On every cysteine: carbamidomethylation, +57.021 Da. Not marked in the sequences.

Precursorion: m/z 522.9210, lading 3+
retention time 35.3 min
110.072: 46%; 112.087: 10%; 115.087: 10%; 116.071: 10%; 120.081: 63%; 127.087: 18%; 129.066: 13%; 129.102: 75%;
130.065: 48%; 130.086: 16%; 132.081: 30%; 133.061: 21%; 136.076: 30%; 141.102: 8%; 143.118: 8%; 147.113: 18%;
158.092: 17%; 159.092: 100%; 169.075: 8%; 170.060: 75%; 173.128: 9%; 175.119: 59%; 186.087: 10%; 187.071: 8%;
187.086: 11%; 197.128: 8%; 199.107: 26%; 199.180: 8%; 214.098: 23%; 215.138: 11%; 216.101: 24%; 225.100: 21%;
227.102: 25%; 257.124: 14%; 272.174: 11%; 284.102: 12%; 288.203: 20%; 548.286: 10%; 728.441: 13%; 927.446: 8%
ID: WNPELGGQHMELR
Confidence: 90%
Other possibilities: none in contention
Elemental formula: C68H103N21O20S | Precursor error: +0.2 ppm | Intensity explained: 30% | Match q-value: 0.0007 | Neutral mass: 1565.741 Da
Marked peaks:
175.119: y1
288.203: y2
548.286: y4
927.446: y8
158.092: y1-NH3
284.102: b2-NH3
110.072: imm H
112.087: imm R-NH3
159.092: imm W

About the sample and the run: Protease used: trypsin. The technique used to fragment the peptides was HCD.